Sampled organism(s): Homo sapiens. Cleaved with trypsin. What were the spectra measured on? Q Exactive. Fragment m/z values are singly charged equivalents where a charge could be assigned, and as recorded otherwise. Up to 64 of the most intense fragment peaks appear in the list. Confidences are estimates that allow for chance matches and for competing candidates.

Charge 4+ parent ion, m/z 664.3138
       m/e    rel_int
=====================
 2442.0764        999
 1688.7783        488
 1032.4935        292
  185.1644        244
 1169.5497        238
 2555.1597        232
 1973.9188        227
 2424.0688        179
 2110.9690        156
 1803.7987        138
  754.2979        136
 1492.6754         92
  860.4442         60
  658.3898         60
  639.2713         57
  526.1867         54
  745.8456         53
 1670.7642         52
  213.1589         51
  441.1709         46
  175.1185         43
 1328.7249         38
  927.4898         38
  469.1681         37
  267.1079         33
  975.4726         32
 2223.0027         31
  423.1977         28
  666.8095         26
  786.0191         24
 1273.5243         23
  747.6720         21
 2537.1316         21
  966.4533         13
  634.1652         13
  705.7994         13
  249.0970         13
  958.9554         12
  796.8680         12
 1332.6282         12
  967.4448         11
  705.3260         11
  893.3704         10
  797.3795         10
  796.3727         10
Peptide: VISDEHGIDPTGTYHGDSDLQLER
Est. probability: 0.99
Chemical formula: C112H172N32O43
Theoretical neutral mass: 2653.2256 Da
Mass error: +0.2 ppm
Matched intensity: 86%
Cleavages seen: 16 of 23
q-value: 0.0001
Measured neutral mass: 2653.226 Da
Peak identities:
175.1185	y1
185.1644	a2
213.1589	b2
249.0970	internal-EH-H2O
267.1079	internal-EH
423.1977	internal-HGID
469.1681	internal-SDEH
658.3898	y5
666.8095	y11 2+
745.8456	y13 2+
796.3727	y14 2+
796.8680	y14 2+ M+1
860.4442	y7
958.9554	y17 2+
966.4533	b9
975.4726	y8
1032.4935	y9
1169.5497	y10
1332.6282	y11
1670.7642	y15-H2O
1688.7783	y15
1803.7987	y16
1973.9188	y18
2110.9690	y19
2223.0027	y20-NH3
2424.0688	y22-H2O
2442.0764	y22
2537.1316	y23-H2O
2555.1597	y23